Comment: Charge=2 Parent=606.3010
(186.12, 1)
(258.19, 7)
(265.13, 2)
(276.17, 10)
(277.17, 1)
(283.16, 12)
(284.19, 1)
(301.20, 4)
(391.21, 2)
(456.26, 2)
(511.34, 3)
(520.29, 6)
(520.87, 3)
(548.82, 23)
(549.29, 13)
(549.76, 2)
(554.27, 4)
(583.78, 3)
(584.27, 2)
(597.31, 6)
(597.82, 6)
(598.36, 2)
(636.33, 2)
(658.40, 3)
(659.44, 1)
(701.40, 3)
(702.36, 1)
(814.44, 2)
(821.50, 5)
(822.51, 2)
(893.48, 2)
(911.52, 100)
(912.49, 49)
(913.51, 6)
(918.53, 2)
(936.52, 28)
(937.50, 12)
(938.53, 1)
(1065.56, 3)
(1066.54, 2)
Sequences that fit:
* DGKPLFYDEK, probability 0.99
Modifications: none
Calculated monoisotopic mass: 1210.5870 Da
Error: +0.4 ppm
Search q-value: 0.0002
Source protein: Glutamine synthetase (Blon_1893, B7GTQ8)
Order taken from the database: P4-L5
Assigned peaks:
(186.12, 1) "unknown"
(258.19, 7) "y2-H2O"
(265.13, 2) "unknown"
(276.17, 10) "y2"
(277.17, 1) "unknown"
(283.16, 12) "b3-H2O"
(284.19, 1) "unknown"
(301.20, 4) "b3"
(391.21, 2) "y3"
(456.26, 2) "unknown"
(511.34, 3) "b5"
(520.29, 6) "y8 2+"
(520.87, 3) "unknown"
(548.82, 23) "y9 2+"
(549.29, 13) "unknown"
(549.76, 2) "unknown"
(554.27, 4) "y4"
(583.78, 3) "unknown"
(584.27, 2) "unknown"
(597.31, 6) "p-H2O 2+"
(597.82, 6) "unknown"
(598.36, 2) "unknown"
(636.33, 2) "unknown"
(658.40, 3) "b6"
(659.44, 1) "unknown"
(701.40, 3) "y5"
(702.36, 1) "y5 iso1"
(814.44, 2) "unknown"
(821.50, 5) "b7"
(822.51, 2) "b7 iso1"
(893.48, 2) "y7-H2O"
(911.52, 100) "y7"
(912.49, 49) "y7 iso1"
(913.51, 6) "unknown"
(918.53, 2) "b8-H2O"
(936.52, 28) "b8"
(937.50, 12) "b8 iso1"
(938.53, 1) "unknown"
(1065.56, 3) "b9"
(1066.54, 2) "b9 iso1"

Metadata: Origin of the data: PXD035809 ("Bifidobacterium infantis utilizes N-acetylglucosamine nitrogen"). Species in the dataset: Bifidobacterium longum subsp. infantis and Bifidobacterium longum subsp. infantis ATCC 15697 = JCM 1222 = DSM 20088. The study tests whether Bifidobacterium longum subsp. infantis can use the nitrogen in N-acetylglucosamine (NAG), an amino sugar residue of human milk oligosaccharides, as a nitrogen source. The type strain was grown in modified MRS with complex nitrogen, L-cysteine only, or L-cysteine plus NAG, in triplicate. Some cultures carried 15N-labeled NAG or 15N-labeled L-cysteine so that incorporation into the proteome could be tracked and compared. The sample: strain: ATCC 15697 (UMA 272); material: cells; medium: modified MRS with L-cysteine 0.03% only; time: mid-exponential phase. Protein cleavage by trypsin. MS used: Orbitrap Fusion. Fragment masses are of low resolution, good to about 0.5 m/z.